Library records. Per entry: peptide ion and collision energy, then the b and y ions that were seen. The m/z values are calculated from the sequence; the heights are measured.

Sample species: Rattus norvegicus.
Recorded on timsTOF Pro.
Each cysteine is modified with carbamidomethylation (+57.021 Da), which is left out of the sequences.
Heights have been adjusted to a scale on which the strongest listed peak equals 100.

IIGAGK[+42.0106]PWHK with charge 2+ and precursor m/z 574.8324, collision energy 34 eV
284.172	42	y2
284.197	68	b3
470.251	72	y3
567.304	66	y4
582.361	43	b6
737.409	55	y5
794.431	100	y6
865.468	35	y7
865.493	51	b8
922.489	77	y8
1035.573	49	y9

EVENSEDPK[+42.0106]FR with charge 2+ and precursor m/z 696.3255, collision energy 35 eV
229.118	31	b2
322.187	30	y2
358.161	33	b3
472.204	17	b4
492.293	7	y3
559.236	52	b5
589.346	100	y4
688.278	17	b6
704.373	65	y5
803.305	3	b7
833.415	40	y6
900.358	7	b8
920.447	48	y7
1034.490	28	y8
1163.533	25	y9

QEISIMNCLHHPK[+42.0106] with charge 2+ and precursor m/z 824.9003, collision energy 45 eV
286.176	100	y2
371.193	36	b3
423.235	31	y3
458.225	40	b4
560.294	29	y4
571.309	24	b5
673.378	35	y5
816.392	93	b7
833.409	16	y6
947.452	18	y7
976.423	26	b8
1078.492	13	y8
1191.576	21	y9
1226.566	12	b10
1278.608	27	y10
1363.625	27	b11
1391.692	26	y11

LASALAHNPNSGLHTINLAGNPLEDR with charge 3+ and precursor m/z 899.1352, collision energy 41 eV
343.198	91	b4
527.319	54	b6
623.831	56	b13²⁺
629.325	43	y5
664.378	58	b7
692.360	9	b14²⁺
725.376	97	y13²⁺
742.884	83	b15²⁺
743.368	9	y6
778.421	37	b8
800.390	82	y7
856.447	100	b17²⁺
871.427	50	y8
959.492	70	y18²⁺
977.019	21	b20²⁺
1016.514	44	y19²⁺
1085.043	60	y20²⁺
1098.554	21	y10
1120.562	78	y21²⁺
1139.109	80	b23²⁺
1211.638	60	y11
1246.654	10	b13
1256.139	45	y24²⁺